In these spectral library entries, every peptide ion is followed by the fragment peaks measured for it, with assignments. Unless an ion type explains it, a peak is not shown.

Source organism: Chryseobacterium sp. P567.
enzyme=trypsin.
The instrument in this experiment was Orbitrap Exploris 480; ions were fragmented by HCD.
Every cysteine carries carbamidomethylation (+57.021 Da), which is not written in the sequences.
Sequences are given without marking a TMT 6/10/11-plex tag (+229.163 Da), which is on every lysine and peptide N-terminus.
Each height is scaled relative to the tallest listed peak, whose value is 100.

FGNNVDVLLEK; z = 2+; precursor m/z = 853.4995
(230.170,100) intact tag
(876.440,55) b6
(376.276,49) y1
(505.318,25) y2
(618.402,24) y3
(830.555,24) y5
(662.345,24) b4
(731.486,22) y4
(975.508,21) b7
(377.238,21) b1
(1088.593,17) b8
(844.991,15) prec-17(2+)
(945.579,14) y6
(1202.678,13) b9 M+1
(548.303,13) b3
(349.244,12) a1
(733.420,11) a5
(761.414,11) b5
(1201.677,10) b9
(434.260,9) b2
(634.349,9) a4
(1329.761,5) y10
(1045.656,5) y7 M+1
(859.418,5) b6-17
(1159.697,5) y8 M+1
(1044.656,5) y7
(520.306,5) a3
(1158.697,4) y8
(120.080,3) immonium F
Reliability: very strong

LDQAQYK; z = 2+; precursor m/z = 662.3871
(230.170,100) intact tag
(458.281,92) b2
(866.491,49) y5
(981.518,46) y6
(785.433,41) b5
(376.275,39) y1
(539.338,37) y2
(586.339,32) b3
(343.254,30) b1
(738.433,30) y4
(667.396,28) y3
(653.874,26) prec-17(2+)
(657.376,26) b4
(315.259,23) a1
(948.496,19) b6
(849.465,17) y5-17
(757.439,10) a5
(629.381,9) a4
(653.381,9) prec-18(2+)
(920.502,8) a6
(558.344,8) a3
(650.369,6) y3-17
(964.493,4) y6-17
(244.092,3) internal DQ
(136.075,2) immonium Y
(649.388,2) y3-18
(315.129,2) internal DQA
Reliability: very strong